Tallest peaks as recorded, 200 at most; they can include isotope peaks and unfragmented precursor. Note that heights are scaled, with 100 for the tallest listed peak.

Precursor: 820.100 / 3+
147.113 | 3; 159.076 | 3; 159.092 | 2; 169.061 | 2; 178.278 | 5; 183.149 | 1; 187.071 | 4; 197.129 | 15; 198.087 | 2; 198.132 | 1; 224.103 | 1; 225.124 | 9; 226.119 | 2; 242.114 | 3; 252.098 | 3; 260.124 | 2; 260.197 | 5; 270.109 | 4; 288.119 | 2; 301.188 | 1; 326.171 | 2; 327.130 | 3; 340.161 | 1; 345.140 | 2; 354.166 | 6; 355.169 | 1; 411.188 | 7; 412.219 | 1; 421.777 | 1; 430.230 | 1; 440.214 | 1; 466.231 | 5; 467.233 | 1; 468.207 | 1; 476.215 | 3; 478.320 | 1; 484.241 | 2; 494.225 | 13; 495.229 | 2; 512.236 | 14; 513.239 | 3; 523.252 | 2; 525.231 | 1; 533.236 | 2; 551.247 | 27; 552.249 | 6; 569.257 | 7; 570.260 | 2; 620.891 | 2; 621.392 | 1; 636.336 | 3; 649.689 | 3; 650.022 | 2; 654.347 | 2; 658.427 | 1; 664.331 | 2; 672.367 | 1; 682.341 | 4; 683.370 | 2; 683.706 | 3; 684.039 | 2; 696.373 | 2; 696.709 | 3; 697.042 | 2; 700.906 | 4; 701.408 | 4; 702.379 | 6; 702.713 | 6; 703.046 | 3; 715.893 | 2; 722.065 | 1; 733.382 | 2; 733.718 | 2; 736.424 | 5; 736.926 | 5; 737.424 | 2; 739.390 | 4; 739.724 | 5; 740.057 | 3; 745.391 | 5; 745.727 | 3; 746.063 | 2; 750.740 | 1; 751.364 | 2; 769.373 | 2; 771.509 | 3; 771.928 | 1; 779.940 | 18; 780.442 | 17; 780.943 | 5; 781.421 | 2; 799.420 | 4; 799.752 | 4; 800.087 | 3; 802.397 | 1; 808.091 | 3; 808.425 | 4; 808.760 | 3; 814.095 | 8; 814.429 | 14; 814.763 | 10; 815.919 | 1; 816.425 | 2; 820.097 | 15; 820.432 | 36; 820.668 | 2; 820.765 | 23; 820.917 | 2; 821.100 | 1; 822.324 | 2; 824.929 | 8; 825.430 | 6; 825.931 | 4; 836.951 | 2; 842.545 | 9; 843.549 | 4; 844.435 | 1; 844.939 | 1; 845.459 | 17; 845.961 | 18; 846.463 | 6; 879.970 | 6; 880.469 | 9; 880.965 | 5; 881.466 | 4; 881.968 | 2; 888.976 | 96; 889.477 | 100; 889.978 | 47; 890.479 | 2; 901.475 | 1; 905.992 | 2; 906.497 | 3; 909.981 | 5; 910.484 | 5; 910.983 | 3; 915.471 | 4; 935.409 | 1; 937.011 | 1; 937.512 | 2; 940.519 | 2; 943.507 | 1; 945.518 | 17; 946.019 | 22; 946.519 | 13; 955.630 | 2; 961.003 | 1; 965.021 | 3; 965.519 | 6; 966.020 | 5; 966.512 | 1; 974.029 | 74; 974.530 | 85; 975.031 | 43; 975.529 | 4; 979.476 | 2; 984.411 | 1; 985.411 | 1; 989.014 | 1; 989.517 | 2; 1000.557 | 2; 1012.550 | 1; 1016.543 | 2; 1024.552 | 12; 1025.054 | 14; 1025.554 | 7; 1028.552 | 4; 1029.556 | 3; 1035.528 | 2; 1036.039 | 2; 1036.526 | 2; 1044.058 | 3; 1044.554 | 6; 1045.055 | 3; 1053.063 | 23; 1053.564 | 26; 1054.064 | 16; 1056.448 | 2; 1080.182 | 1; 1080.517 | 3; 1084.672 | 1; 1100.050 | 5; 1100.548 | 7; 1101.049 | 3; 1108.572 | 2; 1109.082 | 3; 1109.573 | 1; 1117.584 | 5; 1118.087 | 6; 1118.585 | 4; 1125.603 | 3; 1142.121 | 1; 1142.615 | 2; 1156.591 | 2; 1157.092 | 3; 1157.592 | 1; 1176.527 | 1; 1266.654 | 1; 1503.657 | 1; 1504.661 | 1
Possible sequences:
#1 [Gln->pyro-Glu]-QIEGTGISMSAC[Carbamidomethyl]REIALLRELK [99%]
Share of listed intensity explained: 84%
Observed mass: 2457.278 Da
Order not shown by the fragments: Q1-I2, L18-R19
Peak assignments: y15++ isotope (889.477) | y15++ (888.976) | y17++ isotope (974.530) | y17++ (974.029) | y15++ 2nd isotope (889.978) | y17++ 2nd isotope (975.031) | p+++ isotope (820.432) | b6-H2O (551.247) | y19++ isotope (1053.564) | y19++ (1053.063) | p+++ 2nd isotope (820.765) | y16++ isotope (946.019) | y13++ (779.940) | y14++ isotope (845.961) | y13++ isotope (780.442) | y16++ (945.518) | y14++ (845.459) | y19++ 2nd isotope (1054.064) | a2 (197.129) | p+++ (820.097) | y18++ isotope (1025.054) | p-NH3+++ (814.429) | b5 (512.236) | b5-H2O (494.225) | y16++ 2nd isotope (946.519) | y18++ (1024.552) | p-NH3+++ isotope (814.763) | y15-NH3++ (880.469) | b2 (225.124) | y7 (842.545) | p-H2O+++ (814.095) | b6 (569.257) | b20++ isotope (1100.548) | y18++ 2nd isotope (1025.554) | b4 (411.188) | b3 (354.166) | y14++ 2nd isotope (846.463) | y19+++ isotope (702.713) | b6-H2O isotope (552.249) | y20++ isotope (1118.087) | y15-H2O++ (879.970) | y17-NH3++ (965.519) | y19-NH3++ (1044.554) | y19+++ (702.379) | b20++ (1100.050) | y12++ (736.424) | y17-NH3++ isotope (966.020) | y12++ isotope (736.926) | y15-NH3++ isotope (880.965) | y13++ 2nd isotope (780.943) | y20++ (1117.584) | y2 (260.197) | y20+++ (745.391) | b7 (682.341) | y11++ isotope (701.408) | int(EG) (187.071) | int(EGT-H2O) (270.109) | y15-NH3++ 2nd isotope (881.466) | y7 isotope (843.549) | y11++ (700.906) | y17++ 3rd isotope (975.529) | y20++ 2nd isotope (1118.585) | y20+++ isotope (745.727) | y20-NH3++ (1109.082) | y1 (147.113) | y19+++ 2nd isotope (703.046) | y17-H2O++ (965.021) | y19-NH3++ isotope (1045.055) | y6 (771.509) | b21++ isotope (1157.092) | int(GT) (159.076) | y19-H2O++ (1044.058) | b5 isotope (513.239) | b20++ 2nd isotope (1101.049) | a5 (484.241) | a7 (654.347) | b5-H2O isotope (495.229) | y8 (955.630) | int(EGT) (288.119) | b6 isotope (570.260) | b8-H2O (751.364) | y15++ 3rd isotope (890.479) | a3 (326.171) | y20-H2O++ (1108.572) | b8 (769.373) | y15-NH3++ 3rd isotope (881.968) | y20+++ 2nd isotope (746.063) | b21++ (1156.591) | y10++ (620.891) | b7-H2O (664.331) | int(EG-H2O) (169.061) | y16-NH3++ isotope (937.512) | b19++ (1035.528) | int(EGTG) (345.140) | y12++ 2nd isotope (737.424) | y14-NH3++ (836.951) | b14 isotope (1504.661) | y5 (658.427) | a2 isotope (198.132) | y7++ (421.777) | b14 (1503.657) | y9 (1084.672) | p+++ 3rd isotope (821.100) | b3 isotope (355.169) | y16-NH3++ (937.011) | b21++ 2nd isotope (1157.592) | y8++ (478.320) | y10++ isotope (621.392)

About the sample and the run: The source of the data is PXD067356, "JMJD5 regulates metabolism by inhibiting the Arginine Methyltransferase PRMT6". Organisms in this study: Homo sapiens and Mus musculus. The sample: genotype: JMJD5 catalytically dead mutant. The peptides come from proteins digested with trypsin. The instrument was Orbitrap Fusion Lumos, and the fragmentation method was HCD.